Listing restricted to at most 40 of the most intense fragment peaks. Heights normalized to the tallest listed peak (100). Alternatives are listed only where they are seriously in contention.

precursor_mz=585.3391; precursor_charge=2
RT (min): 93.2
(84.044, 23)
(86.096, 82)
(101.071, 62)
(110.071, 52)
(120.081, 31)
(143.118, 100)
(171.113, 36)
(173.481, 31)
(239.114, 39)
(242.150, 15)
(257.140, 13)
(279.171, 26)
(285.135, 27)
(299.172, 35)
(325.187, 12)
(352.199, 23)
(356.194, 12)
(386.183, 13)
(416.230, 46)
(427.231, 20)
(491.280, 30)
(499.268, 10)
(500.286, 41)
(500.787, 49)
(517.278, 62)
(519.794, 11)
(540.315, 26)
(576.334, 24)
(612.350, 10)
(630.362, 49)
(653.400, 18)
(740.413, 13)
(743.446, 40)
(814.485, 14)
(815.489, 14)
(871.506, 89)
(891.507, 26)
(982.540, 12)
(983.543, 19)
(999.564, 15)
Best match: GLQGALLTHFL
Chance of being right: 99%
Modifications: none
Molecular formula: C55H88N14O14
Backbone bonds with an ion: 9 of 10
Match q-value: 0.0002
Protein: Double-stranded RNA-specific adenosine deaminase (ADAR, P55265)
Protein positions: 1047-1057
Peak labels: 84.044 -> imm. Q-NH3, 86.096 -> imm. L/I, 101.071 -> imm. Q, 110.071 -> imm. H, 120.081 -> imm. F, 143.118 -> a(2), 171.113 -> b(2), 239.114 -> int(TH), 242.150 -> int(LQ), 257.140 -> int(HF-CO), 279.171 -> y(2), 285.135 -> int(HF), 299.172 -> b(3), 352.199 -> int(LTH), 356.194 -> b(4), 386.183 -> int(THF), 416.230 -> y(3), 427.231 -> b(5), 491.280 -> y(9)-H2O²⁺, 499.268 -> y(4)-H2O, 500.286 -> y(9)²⁺, 500.787 -> y(9)²⁺+i, 517.278 -> y(4), 519.794 -> b(10)²⁺, 540.315 -> b(6), 576.334 -> p-H2O²⁺, 612.350 -> y(5)-H2O, 630.362 -> y(5), 653.400 -> b(7), 743.446 -> y(6), 814.485 -> y(7), 815.489 -> y(7)+i, 871.506 -> y(8), 891.507 -> b(9), 982.540 -> y(9)-NH3, 999.564 -> y(9)

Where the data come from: Species: Homo sapiens. Sample conditions: run type: fraction series; strain: SK-N-MC expressing HLA-A*02:01; material: cells; health: Ewing sarcoma; treatment: interferon gamma; dose: 100 IU/mL; time: 24 h; extract: HLA class I peptides (bb7.2 immunoprecipitation); fraction: 2. The peptides went into the measurement without being digested by a protease. The peptide ions were fragmented by HCD; the mass spectrometer was Orbitrap Fusion.